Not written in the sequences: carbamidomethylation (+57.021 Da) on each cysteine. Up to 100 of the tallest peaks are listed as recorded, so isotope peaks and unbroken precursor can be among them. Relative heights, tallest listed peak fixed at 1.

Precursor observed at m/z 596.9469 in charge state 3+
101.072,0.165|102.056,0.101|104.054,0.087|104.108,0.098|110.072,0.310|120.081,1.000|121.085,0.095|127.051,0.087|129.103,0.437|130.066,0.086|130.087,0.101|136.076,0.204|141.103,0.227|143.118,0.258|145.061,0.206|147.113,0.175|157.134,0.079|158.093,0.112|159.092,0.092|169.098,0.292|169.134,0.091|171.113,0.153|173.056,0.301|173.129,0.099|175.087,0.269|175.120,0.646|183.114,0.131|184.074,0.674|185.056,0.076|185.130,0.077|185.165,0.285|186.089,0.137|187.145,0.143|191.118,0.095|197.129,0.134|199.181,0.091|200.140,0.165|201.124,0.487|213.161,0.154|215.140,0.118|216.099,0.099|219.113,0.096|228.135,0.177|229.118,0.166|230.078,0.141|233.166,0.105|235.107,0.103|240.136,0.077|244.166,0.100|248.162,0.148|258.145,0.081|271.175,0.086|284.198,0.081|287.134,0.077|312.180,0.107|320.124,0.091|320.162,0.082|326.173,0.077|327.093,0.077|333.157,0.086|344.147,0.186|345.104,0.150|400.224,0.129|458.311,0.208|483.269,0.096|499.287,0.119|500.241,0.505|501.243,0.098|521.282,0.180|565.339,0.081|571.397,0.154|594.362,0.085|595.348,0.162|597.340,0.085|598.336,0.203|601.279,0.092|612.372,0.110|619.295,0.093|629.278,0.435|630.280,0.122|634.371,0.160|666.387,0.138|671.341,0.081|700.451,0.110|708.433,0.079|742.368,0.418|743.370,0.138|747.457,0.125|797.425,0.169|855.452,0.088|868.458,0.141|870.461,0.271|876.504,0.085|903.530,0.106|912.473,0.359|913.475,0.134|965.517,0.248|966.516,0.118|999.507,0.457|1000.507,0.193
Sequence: N[Deamidated]GGDFANLSGLLEGMHR
Confidence: 0.98
Mods: deamidation on N1; Theoretical neutral mass: 1787.8261 Da; Error: -4.0 ppm; Cleavages seen: 11 of 16; From protein: Small ribosomal subunit protein mS27 (mrp13, Q7RYW7); Protein positions: 129-145; Observed mass: 1787.819 Da; Order not fixed by the main ion series: N1-G2, F5-L8, G14-M15
Annotation:
ion	m/z
imm. E	102.06
imm. M	104.05
imm. H	110.07
imm. F	120.08
imm. F iso1	121.09
a2	145.06
y1-NH3	158.09
b2	173.06
y1	175.12
b3	230.08
LSG-H2O internal	240.14
LSG internal	258.15
GLL internal	284.20
y2	312.18
GDF internal	320.12
b4-H2O	327.09
FAN internal	333.16
b4	345.10
y4	500.24
y4 iso1	501.24
y5	629.28
y5 iso1	630.28
y6	742.37
y6 iso1	743.37
y7	855.45
y8	912.47
y8 iso1	913.48
y9	999.51
y9 iso1	1000.51

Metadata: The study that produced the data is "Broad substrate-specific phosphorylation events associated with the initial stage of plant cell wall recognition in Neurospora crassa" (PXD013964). Species: Neurospora crassa. The sample: strain: FGSC 2489; genotype: wild type; medium: Vogel's salts, pre-grown on 2% sucrose; treatment: D-xylose; dose: 2 mM; time: 2 minute. The enzyme used for digestion was trypsin. Instrument used: Q Exactive.